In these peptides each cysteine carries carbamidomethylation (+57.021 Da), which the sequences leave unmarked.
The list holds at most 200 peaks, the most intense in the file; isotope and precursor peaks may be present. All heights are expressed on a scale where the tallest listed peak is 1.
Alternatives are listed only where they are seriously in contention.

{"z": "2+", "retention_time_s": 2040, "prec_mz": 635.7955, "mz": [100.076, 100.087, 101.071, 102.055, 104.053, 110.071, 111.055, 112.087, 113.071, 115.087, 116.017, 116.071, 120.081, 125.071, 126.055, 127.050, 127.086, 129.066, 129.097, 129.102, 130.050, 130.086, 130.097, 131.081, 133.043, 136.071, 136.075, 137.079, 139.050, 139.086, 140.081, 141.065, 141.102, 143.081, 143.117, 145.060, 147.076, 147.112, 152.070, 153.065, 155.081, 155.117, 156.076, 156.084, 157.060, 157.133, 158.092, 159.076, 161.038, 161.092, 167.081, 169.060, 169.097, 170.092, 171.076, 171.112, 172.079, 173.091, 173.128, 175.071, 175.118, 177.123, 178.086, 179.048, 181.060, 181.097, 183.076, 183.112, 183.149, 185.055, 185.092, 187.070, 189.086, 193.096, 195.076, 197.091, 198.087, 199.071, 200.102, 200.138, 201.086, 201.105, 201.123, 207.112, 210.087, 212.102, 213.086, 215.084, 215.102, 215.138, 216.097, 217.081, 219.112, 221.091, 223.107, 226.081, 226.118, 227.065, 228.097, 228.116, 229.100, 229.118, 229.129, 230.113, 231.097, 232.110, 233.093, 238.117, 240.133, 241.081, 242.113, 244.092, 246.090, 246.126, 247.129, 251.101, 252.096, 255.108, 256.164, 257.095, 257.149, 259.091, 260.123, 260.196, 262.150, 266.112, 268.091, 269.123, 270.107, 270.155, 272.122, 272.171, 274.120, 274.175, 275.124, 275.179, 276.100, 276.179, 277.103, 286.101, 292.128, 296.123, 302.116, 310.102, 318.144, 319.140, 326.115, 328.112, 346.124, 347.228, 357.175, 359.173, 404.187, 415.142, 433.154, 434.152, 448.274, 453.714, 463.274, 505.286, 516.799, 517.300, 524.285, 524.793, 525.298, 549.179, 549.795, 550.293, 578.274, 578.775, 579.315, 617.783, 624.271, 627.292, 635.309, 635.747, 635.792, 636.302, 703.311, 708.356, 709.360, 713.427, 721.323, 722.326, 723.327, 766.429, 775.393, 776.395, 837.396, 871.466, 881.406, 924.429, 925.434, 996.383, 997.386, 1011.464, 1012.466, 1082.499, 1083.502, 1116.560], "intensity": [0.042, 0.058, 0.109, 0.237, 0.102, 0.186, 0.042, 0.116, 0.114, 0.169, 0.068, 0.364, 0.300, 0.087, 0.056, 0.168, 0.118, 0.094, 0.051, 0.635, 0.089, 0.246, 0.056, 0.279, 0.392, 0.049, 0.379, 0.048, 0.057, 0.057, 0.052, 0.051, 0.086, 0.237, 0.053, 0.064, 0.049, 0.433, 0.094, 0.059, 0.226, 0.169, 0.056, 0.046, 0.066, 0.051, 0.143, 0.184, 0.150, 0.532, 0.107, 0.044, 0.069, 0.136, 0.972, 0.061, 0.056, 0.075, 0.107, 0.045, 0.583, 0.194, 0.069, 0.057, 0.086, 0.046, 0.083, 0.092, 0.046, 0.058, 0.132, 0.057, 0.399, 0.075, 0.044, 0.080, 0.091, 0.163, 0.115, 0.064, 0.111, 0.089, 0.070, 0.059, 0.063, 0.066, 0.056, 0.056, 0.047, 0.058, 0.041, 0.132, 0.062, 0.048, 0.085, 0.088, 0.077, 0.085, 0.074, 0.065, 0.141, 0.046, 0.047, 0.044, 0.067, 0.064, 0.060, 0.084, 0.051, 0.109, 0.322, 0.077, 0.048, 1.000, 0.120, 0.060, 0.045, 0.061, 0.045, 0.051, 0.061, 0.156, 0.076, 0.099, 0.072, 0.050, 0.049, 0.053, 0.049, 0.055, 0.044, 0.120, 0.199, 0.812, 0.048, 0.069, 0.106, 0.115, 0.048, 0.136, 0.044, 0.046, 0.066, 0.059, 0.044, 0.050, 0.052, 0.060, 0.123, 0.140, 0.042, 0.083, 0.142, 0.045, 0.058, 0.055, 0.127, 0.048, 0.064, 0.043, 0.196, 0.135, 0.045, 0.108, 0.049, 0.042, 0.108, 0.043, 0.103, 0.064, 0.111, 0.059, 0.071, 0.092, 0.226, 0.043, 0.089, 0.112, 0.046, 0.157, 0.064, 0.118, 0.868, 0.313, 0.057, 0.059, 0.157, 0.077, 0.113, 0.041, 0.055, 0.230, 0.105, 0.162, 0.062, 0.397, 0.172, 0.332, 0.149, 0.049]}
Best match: TSASSEEMTSLK
Posterior probability: 0.99
Modified residues: none | Monoisotopic mass: 1269.5758 Da | Intensity explained: 26% | Backbone bonds with an ion: 10 of 11 | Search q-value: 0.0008 | From protein: Heat shock protein 90 (bma-hsp-90, A0A0H5S7Y7) | Residues: 449-460 | Protein's organism: Brugia malayi | Neutral mass: 1269.576 Da | Order not fixed by the main ion series: T1-S2
Identified fragments: 102.06 -> imm E | 104.05 -> imm M | 129.10 -> y1-H2O | 130.09 -> y1-NH3 | 147.11 -> y1 | 161.09 -> a2 | 171.08 -> b2-H2O | 172.08 -> b2-H2O isotope | 189.09 -> b2 | 242.11 -> b3-H2O | 260.12 -> b3 | 260.20 -> y2 | 328.11 -> int(SEE-H2O) | 346.12 -> int(SEE) | 347.23 -> y3 | 433.15 -> int(SSEE) | 448.27 -> y4 | 453.71 -> y8-H2O 2+ | 579.32 -> y5 | 635.79 -> prec 2+ | 708.36 -> y6 | 709.36 -> y6 isotope | 837.40 -> y7 | 924.43 -> y8 | 925.43 -> y8 isotope | 1011.46 -> y9 | 1012.47 -> y9 isotope | 1082.50 -> y10 | 1083.50 -> y10 isotope

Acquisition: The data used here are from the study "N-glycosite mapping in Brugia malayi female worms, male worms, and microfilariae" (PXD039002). The sample originates from Brugia malayi. Sample details: material: microfilariae; time: microfilariae; treatment: PNGase F deglycosylation in 18O water; extract: total tryptic peptides (no enrichment). Protease: trypsin. Spectra were recorded on Q Exactive using HCD fragmentation.